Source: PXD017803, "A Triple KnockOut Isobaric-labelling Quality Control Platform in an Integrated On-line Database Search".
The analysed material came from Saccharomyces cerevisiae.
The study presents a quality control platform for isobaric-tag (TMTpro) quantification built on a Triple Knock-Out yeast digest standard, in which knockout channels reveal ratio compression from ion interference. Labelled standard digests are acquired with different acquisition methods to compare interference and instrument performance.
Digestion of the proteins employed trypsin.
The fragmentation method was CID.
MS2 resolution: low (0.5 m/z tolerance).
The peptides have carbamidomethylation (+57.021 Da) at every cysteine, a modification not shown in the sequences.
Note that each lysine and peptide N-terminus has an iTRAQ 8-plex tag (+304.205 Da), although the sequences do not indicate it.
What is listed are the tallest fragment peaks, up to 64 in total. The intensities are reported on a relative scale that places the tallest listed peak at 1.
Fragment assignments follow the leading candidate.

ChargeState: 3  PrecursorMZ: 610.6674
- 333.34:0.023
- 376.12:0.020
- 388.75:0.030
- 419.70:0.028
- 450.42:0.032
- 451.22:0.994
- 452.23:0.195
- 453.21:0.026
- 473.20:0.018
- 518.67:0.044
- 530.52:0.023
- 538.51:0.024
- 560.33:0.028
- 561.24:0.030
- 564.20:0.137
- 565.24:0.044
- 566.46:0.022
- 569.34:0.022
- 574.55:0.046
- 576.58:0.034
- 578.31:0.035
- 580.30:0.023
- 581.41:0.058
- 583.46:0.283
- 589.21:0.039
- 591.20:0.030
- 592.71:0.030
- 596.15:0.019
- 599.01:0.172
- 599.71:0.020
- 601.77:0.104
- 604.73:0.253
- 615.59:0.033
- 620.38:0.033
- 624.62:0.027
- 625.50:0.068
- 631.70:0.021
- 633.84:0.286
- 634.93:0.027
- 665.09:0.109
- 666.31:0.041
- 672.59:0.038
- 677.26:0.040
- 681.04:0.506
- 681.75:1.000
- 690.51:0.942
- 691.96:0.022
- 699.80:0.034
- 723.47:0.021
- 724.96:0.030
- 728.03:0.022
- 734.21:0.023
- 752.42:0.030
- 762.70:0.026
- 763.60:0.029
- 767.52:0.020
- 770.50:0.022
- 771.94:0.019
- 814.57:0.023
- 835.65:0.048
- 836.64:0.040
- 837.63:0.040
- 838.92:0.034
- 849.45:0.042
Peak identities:
| m/z | ion |
|---|---|
| 451.22 | y1 |
| 564.20 | y2 |
| 665.09 | y3 |
| 376.12 | b1 |
| 734.21 | b4 |
| 583.46 | b8^2+ |
| 633.84 | b9^2+ |
| 690.51 | b10^2+ |
| 681.04 | b10-H2O^2+ |
| 591.20 | a3 |
| 604.73 | precursor-H2O^3+ |
| 452.23 | y1 13C |
| 565.24 | y2 13C |
Possible peptides:
1. AGWDSTNETIK, probability 95%
Calculated monoisotopic mass: 1828.9781 Da | Error: +1.3 ppm | Share of listed intensity explained: 58% | Bond coverage: 5 of 10 | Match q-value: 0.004 | Protein match: Shuttling pre-60S factor ECM1 (ECM1, P39715) | Location: 143-153 | Organism: Saccharomyces cerevisiae | Measured neutral mass: 1828.980 Da